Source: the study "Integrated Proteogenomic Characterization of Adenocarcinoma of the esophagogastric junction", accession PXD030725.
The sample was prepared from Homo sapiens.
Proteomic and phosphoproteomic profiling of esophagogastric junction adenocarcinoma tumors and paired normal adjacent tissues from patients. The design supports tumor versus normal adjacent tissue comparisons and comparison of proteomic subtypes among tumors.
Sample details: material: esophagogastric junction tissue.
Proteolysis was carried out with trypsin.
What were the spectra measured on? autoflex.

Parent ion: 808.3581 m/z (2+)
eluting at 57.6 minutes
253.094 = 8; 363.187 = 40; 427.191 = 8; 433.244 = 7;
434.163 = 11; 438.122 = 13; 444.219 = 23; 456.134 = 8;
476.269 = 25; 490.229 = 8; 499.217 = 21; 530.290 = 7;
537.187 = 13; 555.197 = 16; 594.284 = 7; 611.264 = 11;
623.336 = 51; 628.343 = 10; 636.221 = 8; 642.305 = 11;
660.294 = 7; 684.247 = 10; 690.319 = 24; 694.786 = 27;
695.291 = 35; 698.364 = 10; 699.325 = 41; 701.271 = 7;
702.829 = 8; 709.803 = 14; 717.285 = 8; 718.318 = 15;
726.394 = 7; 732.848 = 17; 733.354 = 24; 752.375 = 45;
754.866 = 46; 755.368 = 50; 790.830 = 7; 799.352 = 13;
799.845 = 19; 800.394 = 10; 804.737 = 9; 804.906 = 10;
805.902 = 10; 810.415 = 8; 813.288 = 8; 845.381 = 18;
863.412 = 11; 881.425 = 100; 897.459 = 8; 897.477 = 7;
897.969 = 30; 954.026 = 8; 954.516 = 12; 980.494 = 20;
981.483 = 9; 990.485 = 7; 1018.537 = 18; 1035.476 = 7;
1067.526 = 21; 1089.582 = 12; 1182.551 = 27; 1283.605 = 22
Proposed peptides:
- W(diox)NTDSVEEFLSEK 0.90
Modified residues: dioxidation on W1 | Mass error: -2.0 ppm | Share of listed intensity explained: 44% | Species: Homo sapiens | Observed mass: 1614.702 Da | Residues whose order the peaks leave open: S11-K13
Peaks accounted for:
253.094 = 8 n/a; 363.187 = 40 y3; 427.191 = 8 n/a; 433.244 = 7 n/a;
434.163 = 11 b3; 438.122 = 13 n/a; 444.219 = 23 n/a; 456.134 = 8 n/a;
476.269 = 25 y4; 490.229 = 8 n/a; 499.217 = 21 n/a; 530.290 = 7 n/a;
537.187 = 13 n/a; 555.197 = 16 n/a; 594.284 = 7 n/a; 611.264 = 11 n/a;
623.336 = 51 y5; 628.343 = 10 n/a; 636.221 = 8 b5; 642.305 = 11 y11^2;
660.294 = 7 n/a; 684.247 = 10 n/a; 690.319 = 24 y12-H2O^2; 694.786 = 27 n/a;
695.291 = 35 n/a; 698.364 = 10 n/a; 699.325 = 41 y12^2; 701.271 = 7 n/a;
702.829 = 8 n/a; 709.803 = 14 n/a; 717.285 = 8 b6-H2O; 718.318 = 15 n/a;
726.394 = 7 n/a; 732.848 = 17 n/a; 733.354 = 24 n/a; 752.375 = 45 y6;
754.866 = 46 n/a; 755.368 = 50 n/a; 790.830 = 7 n/a; 799.352 = 13 p-H2O^2;
799.845 = 19 p-NH3^2; 800.394 = 10 n/a; 804.737 = 9 n/a; 804.906 = 10 n/a;
805.902 = 10 n/a; 810.415 = 8 n/a; 813.288 = 8 n/a; 845.381 = 18 n/a;
863.412 = 11 y7-H2O; 881.425 = 100 y7; 897.459 = 8 n/a; 897.477 = 7 n/a;
897.969 = 30 n/a; 954.026 = 8 n/a; 954.516 = 12 n/a; 980.494 = 20 y8;
981.483 = 9 n/a; 990.485 = 7 n/a; 1018.537 = 18 n/a; 1035.476 = 7 n/a;
1067.526 = 21 y9; 1089.582 = 12 n/a; 1182.551 = 27 y10; 1283.605 = 22 y11